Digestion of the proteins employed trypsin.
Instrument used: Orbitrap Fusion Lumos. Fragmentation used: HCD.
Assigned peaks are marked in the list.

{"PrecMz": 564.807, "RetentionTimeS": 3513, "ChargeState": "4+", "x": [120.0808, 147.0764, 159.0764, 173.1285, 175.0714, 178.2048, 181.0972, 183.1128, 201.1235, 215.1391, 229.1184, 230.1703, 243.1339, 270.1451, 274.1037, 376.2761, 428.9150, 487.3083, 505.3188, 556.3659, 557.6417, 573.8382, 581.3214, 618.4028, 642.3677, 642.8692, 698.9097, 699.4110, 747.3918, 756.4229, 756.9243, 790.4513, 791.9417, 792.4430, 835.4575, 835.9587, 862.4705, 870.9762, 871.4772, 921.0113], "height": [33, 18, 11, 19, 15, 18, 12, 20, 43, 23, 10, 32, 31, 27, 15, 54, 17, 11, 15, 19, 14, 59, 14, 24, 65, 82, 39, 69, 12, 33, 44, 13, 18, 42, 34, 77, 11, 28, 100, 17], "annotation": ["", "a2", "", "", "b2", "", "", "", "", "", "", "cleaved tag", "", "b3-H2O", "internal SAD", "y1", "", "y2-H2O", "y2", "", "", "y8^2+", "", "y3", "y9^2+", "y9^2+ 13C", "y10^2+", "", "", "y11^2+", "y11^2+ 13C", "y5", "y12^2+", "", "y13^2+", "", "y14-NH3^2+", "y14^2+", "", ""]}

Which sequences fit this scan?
{"SSLEVASADIHSLRGDLEK[TMT6plex]": "secure, 99%"}

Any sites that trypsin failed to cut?
The count is 1, after R14.

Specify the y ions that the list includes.
y1, y2, y3, y5, y8, y9, y10, y11, y12, y13 and y14.